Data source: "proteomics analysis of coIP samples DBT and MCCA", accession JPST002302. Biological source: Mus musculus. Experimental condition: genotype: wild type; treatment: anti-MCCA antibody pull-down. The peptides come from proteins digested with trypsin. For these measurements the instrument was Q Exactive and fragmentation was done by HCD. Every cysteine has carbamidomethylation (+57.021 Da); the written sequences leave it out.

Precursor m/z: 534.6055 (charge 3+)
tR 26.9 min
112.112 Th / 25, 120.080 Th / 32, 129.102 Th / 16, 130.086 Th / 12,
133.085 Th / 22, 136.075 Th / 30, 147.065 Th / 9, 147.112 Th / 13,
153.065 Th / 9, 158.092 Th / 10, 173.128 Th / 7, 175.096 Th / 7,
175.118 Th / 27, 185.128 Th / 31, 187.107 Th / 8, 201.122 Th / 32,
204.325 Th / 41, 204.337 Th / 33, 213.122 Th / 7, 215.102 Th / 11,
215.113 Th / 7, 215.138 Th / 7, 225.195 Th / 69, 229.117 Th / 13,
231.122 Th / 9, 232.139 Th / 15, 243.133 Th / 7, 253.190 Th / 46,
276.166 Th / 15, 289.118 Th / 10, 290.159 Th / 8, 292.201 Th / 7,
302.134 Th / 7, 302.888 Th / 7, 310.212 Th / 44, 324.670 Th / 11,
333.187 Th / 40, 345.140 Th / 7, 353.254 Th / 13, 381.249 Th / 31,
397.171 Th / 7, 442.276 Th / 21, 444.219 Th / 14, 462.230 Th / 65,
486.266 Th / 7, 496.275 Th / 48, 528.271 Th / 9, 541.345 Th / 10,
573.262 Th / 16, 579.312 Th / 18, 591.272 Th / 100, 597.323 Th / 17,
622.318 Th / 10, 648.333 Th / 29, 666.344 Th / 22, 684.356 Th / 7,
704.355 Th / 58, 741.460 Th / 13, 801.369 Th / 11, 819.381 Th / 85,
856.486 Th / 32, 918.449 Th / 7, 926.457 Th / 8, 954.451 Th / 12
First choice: [Delta:H(2)C(2)]-ILGADTSVDLEETGR
Posterior probability: 90%
Could also be: none close
PTMs: an acetaldehyde adduct on the N-terminus
Error: +0.1 ppm
Backbone bonds with an ion: 13 of 14
Protein's organism: Mus musculus
Precursor neutral mass: 1600.795 Da
Residues whose order the peaks leave open: I1-L2
Peak annotations:
- 112.112: a1
- 158.092: y1-NH3
- 175.118: y1
- 187.107: internal-SV
- 201.122: internal-DL-CO
- 215.102: internal-VD
- 215.113: y2-NH3
- 215.138: internal-LE-CO
- 225.195: a2
- 229.117: internal-DL
- 232.139: y2
- 243.133: internal-LE
- 253.190: b2
- 292.201: b3-H2O
- 302.134: internal-SVD
- 310.212: b3
- 333.187: y3
- 345.140: internal-GADT
- 353.254: a4
- 381.249: b4
- 444.219: y4-H2O
- 462.230: y4
- 496.275: b5
- 573.262: y5-H2O
- 579.312: b6-H2O
- 591.272: y5
- 597.323: b6
- 666.344: b7-H2O
- 684.356: b7
- 704.355: y6
- 801.369: y7-H2O
- 819.381: y7
- 918.449: y8